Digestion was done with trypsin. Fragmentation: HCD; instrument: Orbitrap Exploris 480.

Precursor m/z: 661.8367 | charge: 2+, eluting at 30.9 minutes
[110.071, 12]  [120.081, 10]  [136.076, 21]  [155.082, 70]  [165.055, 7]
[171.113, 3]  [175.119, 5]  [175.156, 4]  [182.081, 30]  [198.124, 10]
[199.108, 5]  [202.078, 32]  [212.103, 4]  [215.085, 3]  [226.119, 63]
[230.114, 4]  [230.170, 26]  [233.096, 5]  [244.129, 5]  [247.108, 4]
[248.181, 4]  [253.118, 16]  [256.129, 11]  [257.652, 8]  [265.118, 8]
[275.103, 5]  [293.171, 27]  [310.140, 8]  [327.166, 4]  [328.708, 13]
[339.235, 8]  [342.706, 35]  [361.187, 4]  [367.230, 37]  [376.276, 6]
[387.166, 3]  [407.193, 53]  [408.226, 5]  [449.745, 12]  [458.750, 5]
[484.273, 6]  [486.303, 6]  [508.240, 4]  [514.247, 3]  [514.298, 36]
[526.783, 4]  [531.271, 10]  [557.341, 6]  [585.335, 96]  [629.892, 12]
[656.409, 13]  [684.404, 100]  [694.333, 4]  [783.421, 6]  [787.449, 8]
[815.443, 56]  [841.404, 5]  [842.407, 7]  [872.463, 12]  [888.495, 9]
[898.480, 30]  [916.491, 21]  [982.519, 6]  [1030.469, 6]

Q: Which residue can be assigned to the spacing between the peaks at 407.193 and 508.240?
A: The two peaks differ by 101.047; this matches threonine (T), residue mass 101.048.

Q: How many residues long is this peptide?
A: Its length is 10 residues.

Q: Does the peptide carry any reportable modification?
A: Yes, report a TMT 6/10/11-plex tag on the N-terminus.

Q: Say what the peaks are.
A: imm(H) 110.071; imm(F) 120.081; imm(Y) 136.076; int(PG) 155.082; int(AV) 171.113; y1 182.081; int(TP) 199.108; int(MT-H2O) 215.085; int(PGA) 226.119; whole tag 230.170; int(MT) 233.096; y2 253.118; int(TPG) 256.129; y3 310.140; int(TPGA) 327.166; a1 339.235; b1 367.230; y4 407.193; b5²⁺ 408.226; b6-H2O²⁺ 449.745; b6²⁺ 458.750; a2 486.303; y5 508.240; b2 514.298; b8-H2O²⁺ 526.783; a3 557.341; b3 585.335; a4 656.409; b4 684.404; a5 787.449; b5 815.443; a6 888.495; b6-H2O 898.480; b6 916.491

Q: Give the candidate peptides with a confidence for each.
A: [TMT6plex]-HFAVMTPGAY
Certainty: good, 90%
Lower-ranked matches: none

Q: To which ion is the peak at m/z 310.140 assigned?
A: m/z 310.140 represents y3, namely the last 3 residues (GAY), charge 1+.